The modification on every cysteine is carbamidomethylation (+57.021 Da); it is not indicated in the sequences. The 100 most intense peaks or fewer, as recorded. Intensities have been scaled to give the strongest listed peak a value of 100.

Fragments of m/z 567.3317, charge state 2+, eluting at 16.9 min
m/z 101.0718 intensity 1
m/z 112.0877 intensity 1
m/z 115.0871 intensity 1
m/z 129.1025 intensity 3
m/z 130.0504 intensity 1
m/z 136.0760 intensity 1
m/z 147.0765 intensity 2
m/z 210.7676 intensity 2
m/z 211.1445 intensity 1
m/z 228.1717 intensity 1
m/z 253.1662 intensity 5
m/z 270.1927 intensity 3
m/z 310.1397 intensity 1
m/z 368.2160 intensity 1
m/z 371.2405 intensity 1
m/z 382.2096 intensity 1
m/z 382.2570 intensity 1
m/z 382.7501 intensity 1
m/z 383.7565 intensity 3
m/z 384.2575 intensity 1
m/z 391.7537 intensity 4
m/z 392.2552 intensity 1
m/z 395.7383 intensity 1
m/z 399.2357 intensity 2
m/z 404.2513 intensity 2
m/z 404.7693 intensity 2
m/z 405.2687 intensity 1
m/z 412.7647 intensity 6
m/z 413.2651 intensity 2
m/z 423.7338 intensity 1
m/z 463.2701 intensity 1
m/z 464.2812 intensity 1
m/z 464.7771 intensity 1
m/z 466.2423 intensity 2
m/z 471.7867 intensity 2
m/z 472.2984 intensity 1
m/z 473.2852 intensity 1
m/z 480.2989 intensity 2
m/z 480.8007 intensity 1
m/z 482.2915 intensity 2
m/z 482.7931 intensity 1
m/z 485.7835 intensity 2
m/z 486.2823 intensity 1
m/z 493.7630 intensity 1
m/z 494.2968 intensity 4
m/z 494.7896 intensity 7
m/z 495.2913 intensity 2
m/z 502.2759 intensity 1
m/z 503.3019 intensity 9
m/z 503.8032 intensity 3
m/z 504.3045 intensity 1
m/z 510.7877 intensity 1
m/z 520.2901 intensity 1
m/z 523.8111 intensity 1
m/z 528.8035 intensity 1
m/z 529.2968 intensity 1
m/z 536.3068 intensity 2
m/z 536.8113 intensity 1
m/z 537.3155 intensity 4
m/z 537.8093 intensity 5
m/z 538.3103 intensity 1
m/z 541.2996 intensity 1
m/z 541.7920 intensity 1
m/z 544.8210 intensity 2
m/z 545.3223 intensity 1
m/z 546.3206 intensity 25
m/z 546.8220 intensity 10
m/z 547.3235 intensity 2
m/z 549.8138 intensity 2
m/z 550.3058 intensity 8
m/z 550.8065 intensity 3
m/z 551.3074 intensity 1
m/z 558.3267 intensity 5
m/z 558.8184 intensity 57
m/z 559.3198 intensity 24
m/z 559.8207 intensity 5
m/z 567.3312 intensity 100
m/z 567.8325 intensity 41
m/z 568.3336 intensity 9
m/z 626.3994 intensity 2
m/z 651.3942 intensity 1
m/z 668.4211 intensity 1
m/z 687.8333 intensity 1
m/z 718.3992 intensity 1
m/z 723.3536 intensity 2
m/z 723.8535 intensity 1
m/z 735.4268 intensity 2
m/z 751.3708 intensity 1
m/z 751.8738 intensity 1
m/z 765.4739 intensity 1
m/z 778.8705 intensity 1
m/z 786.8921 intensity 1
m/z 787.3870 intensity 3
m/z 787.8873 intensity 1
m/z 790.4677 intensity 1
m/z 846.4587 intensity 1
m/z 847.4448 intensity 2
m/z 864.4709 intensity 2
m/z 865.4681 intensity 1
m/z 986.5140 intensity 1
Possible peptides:
1. LREIRRYQ - 99%
PTMs: none | Matched intensity: 67% | Bond coverage: 6 of 7 | Neutral mass: 1132.649 Da | Cleavage: one end was not made by the enzyme
Annotation: imm Q (101.0718); imm R-17 (112.0877); y1-17 (130.0504); imm Y (136.0760); y1 (147.0765); b2-17 (253.1662); b2 (270.1927); y2 (310.1397); y5^2 (368.2160); a3 (371.2405); b3-17 (382.2096); b3 (399.2357); b6-17^2 (404.2513); b6^2 (412.7647); b6^2 13C (413.2651); y6-18^2 (423.7338); y3 (466.2423); b7-17^2 (485.7835); b7-17^2 13C (486.2823); b7^2 (494.2968); y7-17^2 (502.2759); y7^2 (510.7877); precursor-18^2 (558.3267); precursor-17^2 (558.8184); precursor-17^2 13C (559.3198); precursor-17^2 13C2 (559.8207); precursor^2 (567.3312); precursor^2 13C (567.8325); precursor^2 13C2 (568.3336); b5-17 (651.3942); b5 (668.4211); y5-17 (718.3992); y5 (735.4268); y6-18 (846.4587); y6-17 (847.4448); y6 (864.4709); y6 13C (865.4681)

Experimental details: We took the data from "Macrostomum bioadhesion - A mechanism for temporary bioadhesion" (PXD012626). Sample origin: Macrostomum lignano. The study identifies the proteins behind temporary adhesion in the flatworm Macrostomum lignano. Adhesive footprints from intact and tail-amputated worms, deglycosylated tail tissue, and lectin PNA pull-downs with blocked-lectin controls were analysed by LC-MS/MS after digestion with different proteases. Experimental condition: strain: DV1; material: tail tissue; extract: deglycosylated. Peptides were produced with Lys-N as the protease. Fragment spectra were generated by HCD and measured on Q Exactive.